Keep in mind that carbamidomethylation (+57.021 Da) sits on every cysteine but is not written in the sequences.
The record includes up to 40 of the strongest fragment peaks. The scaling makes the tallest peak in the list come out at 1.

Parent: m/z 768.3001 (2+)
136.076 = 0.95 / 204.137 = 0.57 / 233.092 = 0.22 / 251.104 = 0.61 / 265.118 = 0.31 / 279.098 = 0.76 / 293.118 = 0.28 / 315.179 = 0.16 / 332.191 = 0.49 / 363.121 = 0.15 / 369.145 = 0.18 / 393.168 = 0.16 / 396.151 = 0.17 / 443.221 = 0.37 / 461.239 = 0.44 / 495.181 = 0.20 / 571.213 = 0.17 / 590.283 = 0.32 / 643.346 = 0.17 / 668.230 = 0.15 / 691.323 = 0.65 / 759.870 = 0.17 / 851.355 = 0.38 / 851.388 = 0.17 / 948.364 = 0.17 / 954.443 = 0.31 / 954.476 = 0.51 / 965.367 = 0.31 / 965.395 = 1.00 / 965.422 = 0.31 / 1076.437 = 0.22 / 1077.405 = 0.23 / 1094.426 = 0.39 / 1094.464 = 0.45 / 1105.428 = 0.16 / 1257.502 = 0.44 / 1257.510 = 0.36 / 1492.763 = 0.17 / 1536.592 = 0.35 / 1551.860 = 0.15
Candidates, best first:
  YDYENCTEEQGK (99%)
Mods: only the fixed ones
Molecular formula: C63H90N16O27S
Mass error: -1.7 ppm
Cleavages seen: 9 of 11
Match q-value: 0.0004
Residues the ladder does not order: Y1-D2, G11-K12
Matched peaks:
136.076  Imm-Y
204.137  y2+
251.104  a2+
279.098  b2+
332.191  y3+
443.221  y4-H2O+
461.239  y4+
571.213  b4+
590.283  y5+
668.230  b5-NH3+
691.323  y6+
851.355  y7+
948.364  y8-NH3+
965.395  y8+
1076.437  y9-H2O+
1077.405  y9-NH3+
1094.426  y9+
1257.502  y10+

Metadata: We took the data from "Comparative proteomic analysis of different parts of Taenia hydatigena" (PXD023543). The sample analysed here came from Taenia hydatigena. The study compares the proteomes of two parts of the larval cyst (Cysticercus tenuicollis) of the canine tapeworm Taenia hydatigena: the scolex (CS) and the cyst without the scolex (CWS). The cysts were collected from the mesentery of slaughtered sheep and profiled by label-free LC-MS/MS, with selected proteins validated by Western blotting. The digesting enzyme was trypsin. Data were collected on TripleTOF 5600.